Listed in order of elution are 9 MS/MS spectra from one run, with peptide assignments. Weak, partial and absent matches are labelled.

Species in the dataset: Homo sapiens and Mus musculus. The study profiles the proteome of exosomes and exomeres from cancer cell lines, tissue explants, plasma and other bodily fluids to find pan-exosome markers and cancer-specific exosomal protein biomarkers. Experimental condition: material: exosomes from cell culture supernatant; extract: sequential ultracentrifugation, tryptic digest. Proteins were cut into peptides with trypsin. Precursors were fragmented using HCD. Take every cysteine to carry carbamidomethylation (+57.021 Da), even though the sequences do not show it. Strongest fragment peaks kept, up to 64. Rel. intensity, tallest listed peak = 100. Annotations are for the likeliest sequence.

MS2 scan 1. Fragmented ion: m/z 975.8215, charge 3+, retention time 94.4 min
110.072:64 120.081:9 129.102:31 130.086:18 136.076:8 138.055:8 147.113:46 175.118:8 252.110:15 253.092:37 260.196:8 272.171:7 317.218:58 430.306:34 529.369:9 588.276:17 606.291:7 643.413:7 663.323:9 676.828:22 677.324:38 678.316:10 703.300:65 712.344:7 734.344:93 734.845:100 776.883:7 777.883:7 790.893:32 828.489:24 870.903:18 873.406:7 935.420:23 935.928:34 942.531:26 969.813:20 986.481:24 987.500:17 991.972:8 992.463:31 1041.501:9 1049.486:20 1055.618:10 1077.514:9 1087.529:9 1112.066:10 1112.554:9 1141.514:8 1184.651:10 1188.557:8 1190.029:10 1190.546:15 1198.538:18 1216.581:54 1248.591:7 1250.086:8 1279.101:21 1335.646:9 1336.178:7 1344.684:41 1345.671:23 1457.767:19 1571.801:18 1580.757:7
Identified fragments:
mz,ion
147.11,y1
260.20,y2
317.22,y3
430.31,y4
529.37,y5
643.41,y6
828.49,y8
942.53,y9
1055.62,y10
1184.65,y11
1344.68,y12
1457.77,y13
1571.80,y14
588.28,b6
703.30,b7
873.41,b9
986.48,b10
1087.53,b11
1216.58,b12
677.32,b13++
734.34,b14++
1580.76,b15
790.89,b15++
870.90,b16++
935.42,b17++
991.97,b18++
1077.51,b20++
1141.51,b21++
1198.54,b22++
129.10,y1-H2O
130.09,y1-NH3
1335.65,b13-H2O
1190.03,b22-NH3++
969.81,p-NH3+++
252.11,internal-HN
110.07,immonium H
734.85,b14++ isotope
935.93,b17++ isotope
Candidate: DSSAARN[+0.9840]GLLTEHNICEINGQNVIGLK picked at isotope +1
ID confidence: 0.90
PTMs: deamidation on N7
Bonds covered: 20 of 26
From protein: Syntenin-1 (SDCBP, O00560)
Position in protein: 224-250

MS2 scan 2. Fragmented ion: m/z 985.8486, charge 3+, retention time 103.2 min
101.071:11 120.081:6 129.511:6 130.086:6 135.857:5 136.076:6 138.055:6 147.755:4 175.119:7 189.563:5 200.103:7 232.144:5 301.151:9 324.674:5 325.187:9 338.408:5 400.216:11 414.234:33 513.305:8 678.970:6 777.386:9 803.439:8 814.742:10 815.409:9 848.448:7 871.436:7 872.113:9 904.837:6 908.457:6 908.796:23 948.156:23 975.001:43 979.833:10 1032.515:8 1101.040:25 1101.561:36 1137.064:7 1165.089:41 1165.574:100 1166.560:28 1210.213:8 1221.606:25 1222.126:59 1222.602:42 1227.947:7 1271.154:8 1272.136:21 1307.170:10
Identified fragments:
mz,ion
175.12,y1
232.14,y2
803.44,y9
975.00,y20++
1032.52,y21++
1101.04,y22++
1165.09,y24++
1221.61,y25++
1271.15,y26++
414.23,b4
513.31,b5
325.19,b3-H2O
979.83,p-NH3+++
301.15,internal-TQA
400.22,internal-TQAV
101.07,immonium Q
120.08,immonium F
Candidate: ITQAVLGAHDGGVFGLCALRDGTLVSGGGR picked at isotope +1
ID confidence: 0.90
PTMs: only the fixed ones
Bonds covered: 9 of 29
From protein: Echinoderm microtubule-associated protein-like 2 (EML2, O95834)
Position in protein: 285-314

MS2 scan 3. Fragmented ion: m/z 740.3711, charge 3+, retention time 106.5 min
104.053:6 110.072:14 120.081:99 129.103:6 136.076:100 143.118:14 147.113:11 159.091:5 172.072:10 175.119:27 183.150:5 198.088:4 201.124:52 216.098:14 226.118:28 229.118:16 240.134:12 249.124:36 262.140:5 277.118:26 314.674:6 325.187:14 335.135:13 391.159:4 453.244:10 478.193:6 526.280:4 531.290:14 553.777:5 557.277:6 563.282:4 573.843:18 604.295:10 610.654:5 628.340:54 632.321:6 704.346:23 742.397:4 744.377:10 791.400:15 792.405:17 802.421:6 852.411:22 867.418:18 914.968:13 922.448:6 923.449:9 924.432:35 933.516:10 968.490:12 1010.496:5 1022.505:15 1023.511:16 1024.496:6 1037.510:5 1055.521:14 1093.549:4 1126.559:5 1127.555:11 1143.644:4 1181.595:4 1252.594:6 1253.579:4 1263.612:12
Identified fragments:
mz,ion
175.12,y1
742.40,y6
968.49,y8
1055.52,y9
1126.56,y10
1263.61,y11
632.32,y11++
802.42,y14++
914.97,y16++
277.12,b2
391.16,b3
1093.55,b9
1037.51,y9-H2O
744.38,y13-NH3++
249.12,a2
325.19,internal-PQV
453.24,internal-PQVQ
104.05,immonium M
110.07,immonium H
120.08,immonium F
Candidate: FENPQVQIHASPEHVVMTR
ID confidence: 0.99
PTMs: none
Bonds covered: 9 of 18
From protein: Inter-alpha-trypsin inhibitor heavy chain H4 (ITIH4, Q3T052)
Position in protein: 773-791

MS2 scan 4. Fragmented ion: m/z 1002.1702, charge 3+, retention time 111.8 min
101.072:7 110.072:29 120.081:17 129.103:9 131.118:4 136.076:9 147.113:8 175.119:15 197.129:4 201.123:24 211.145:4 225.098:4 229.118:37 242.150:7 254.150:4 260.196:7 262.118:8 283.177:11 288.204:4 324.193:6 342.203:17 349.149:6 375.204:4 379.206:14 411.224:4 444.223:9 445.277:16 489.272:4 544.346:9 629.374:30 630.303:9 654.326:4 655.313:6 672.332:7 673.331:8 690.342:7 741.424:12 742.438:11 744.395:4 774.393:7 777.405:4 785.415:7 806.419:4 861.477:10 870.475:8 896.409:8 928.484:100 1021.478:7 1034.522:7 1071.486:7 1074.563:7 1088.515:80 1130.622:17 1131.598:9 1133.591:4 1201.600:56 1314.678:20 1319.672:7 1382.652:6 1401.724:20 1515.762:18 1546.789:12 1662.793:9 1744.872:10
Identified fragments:
mz,ion
147.11,y1
260.20,y2
445.28,y4
544.35,y5
861.48,y8
1546.79,y14
1744.87,y16
242.15,b2
379.21,b3
630.30,b11++
129.10,y1-H2O
928.48,y17-NH3++
101.07,immonium Q
110.07,immonium H
Candidate: IQHSITAQDHQPTPDSCIISMVVGQLK picked at isotope +1
ID confidence: 0.80

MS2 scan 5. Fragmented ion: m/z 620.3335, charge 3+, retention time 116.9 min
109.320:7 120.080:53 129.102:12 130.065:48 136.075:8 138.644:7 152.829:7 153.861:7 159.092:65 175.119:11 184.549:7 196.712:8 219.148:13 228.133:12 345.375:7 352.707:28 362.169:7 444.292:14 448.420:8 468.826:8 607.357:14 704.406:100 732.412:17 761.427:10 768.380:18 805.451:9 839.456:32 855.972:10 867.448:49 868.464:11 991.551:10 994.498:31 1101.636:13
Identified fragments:
mz,ion
175.12,y1
444.29,y4
607.36,y5
704.41,y6
352.71,y6++
805.45,y7
991.55,y8
855.97,y14++
768.38,b6
867.45,b7
839.46,a7
362.17,internal-TPY
120.08,immonium F
136.08,immonium Y
159.09,immonium W
Candidate: FRMYVAVWTPYGVLR picked at isotope +1
ID confidence: 0.99
PTMs: none
Bonds covered: 8 of 14
From protein: Coagulation factor XIII A chain (F13A1, P00488)
Position in protein: 158-172

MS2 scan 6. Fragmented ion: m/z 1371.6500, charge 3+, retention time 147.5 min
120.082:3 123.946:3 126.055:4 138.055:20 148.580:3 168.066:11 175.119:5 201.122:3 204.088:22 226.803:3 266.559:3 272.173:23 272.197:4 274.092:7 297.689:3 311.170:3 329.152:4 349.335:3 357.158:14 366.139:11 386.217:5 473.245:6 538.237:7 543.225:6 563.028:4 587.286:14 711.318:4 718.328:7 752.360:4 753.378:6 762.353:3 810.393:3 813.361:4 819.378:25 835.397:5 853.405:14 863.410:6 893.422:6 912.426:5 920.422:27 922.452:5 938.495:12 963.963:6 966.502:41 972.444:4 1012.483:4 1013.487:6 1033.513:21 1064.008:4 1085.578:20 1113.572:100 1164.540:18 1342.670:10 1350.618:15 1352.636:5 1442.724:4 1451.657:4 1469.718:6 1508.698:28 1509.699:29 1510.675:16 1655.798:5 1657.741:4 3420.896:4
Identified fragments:
mz,ion
175.12,y1
272.17,y2
538.24,b4
752.36,b6
853.41,b7
966.50,b8
1113.57,b9
835.40,b7-H2O
1085.58,a9
120.08,immonium F
Candidate: RHEDTLTLFPM[+15.9949]RGESVTVTMDNVGTWMLTSMNSSPR
ID confidence: 0.60

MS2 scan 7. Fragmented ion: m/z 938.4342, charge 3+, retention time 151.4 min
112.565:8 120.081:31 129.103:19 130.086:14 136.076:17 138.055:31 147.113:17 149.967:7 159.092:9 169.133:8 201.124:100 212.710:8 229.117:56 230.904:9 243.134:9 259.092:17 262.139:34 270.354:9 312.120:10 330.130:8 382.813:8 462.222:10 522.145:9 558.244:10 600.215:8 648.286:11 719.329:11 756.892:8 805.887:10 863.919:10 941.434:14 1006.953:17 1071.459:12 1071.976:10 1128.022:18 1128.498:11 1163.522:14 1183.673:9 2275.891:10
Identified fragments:
mz,ion
147.11,y1
262.14,y2
462.22,y4
719.33,y6
805.89,y13++
941.43,y16++
1006.95,y17++
1128.02,y19++
1163.52,y20++
229.12,b2
558.24,b5
129.10,y1-H2O
130.09,y1-NH3
863.92,b15-H2O++
201.12,a2
243.13,internal-LE
259.09,internal-EE
312.12,internal-EEA-H2O
330.13,internal-EEA
136.08,immonium Y
159.09,immonium W
Candidate: DLEEALEMGVDWSLREGYAWAEDK picked at isotope +1
ID confidence: 0.90
PTMs: none
Bonds covered: 10 of 23

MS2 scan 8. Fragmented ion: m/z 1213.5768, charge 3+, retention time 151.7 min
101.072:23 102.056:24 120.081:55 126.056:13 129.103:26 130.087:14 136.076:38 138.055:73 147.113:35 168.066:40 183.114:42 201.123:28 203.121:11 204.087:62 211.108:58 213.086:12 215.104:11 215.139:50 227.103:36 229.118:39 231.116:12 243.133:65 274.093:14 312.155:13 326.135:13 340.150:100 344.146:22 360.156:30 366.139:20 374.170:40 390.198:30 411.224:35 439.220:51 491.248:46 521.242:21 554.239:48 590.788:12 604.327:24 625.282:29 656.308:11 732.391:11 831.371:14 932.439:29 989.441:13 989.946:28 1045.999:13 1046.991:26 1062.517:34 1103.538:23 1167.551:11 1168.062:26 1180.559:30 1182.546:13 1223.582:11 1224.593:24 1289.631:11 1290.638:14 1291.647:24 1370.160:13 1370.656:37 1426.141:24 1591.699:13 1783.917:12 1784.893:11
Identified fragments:
mz,ion
147.11,y1
390.20,y3
491.25,y4
604.33,y5
732.39,y6
1062.52,y9
1290.64,y11
1046.99,y18++
243.13,b2
129.10,y1-H2O
130.09,y1-NH3
102.06,a1
215.14,a2
360.16,internal-FPD
374.17,internal-PEF
521.24,internal-PEFF
831.37,internal-PEFFYF
101.07,immonium Q
120.08,immonium F
136.08,immonium Y
1291.65,y11 isotope
Candidate: ELIPEFFYFPDFLENQNGFDLGCLQLTNEK picked at isotope +1
ID confidence: 0.50
Not ruled out: ELIPEFFYFPDFLENQN[+0.9840]GFDLGCLQLTNEK (prob. 0.25); ELIPEFFYFPDFLEN[+0.9840]QNGFDLGCLQLTNEK (prob. 0.05)

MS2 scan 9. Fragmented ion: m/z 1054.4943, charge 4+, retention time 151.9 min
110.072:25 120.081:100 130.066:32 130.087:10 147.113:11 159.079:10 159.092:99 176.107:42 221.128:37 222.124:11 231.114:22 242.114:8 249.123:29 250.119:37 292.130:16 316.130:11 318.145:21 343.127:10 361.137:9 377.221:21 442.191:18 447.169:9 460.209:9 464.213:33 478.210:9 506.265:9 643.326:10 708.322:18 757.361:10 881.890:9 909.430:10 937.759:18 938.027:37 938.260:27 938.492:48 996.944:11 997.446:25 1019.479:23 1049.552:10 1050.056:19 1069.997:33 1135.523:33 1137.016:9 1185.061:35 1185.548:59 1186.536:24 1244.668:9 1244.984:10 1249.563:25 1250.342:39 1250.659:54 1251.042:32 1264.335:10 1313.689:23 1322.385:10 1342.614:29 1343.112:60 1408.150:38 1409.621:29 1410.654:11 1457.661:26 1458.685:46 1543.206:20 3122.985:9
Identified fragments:
mz,ion
147.11,y1
377.22,y3
506.27,y4
643.33,y5
757.36,y6
909.43,y14++
1019.48,y16++
1070.00,y17++
1135.52,y18++
1185.06,y19++
1249.56,y20++
1342.61,y21++
1408.15,y22++
1457.66,y23++
249.12,b2
708.32,b7
130.09,y1-NH3
231.11,b2-H2O
318.15,b3-H2O
221.13,a2
292.13,internal-SFG
316.13,internal-WE
361.14,internal-SASD
447.17,internal-MWE
478.21,internal-WSFG
110.07,immonium H
120.08,immonium F
159.09,immonium W
1343.11,y21++ isotope
Candidate: FTSASDVWSFGIVMWEVMTYGERPYWELSNHEVMK picked at isotope +3
ID confidence: 0.90
PTMs: none
Bonds covered: 16 of 34
From protein: Ephrin type-A receptor 2 (EPHA2, P29317)
Position in protein: 794-828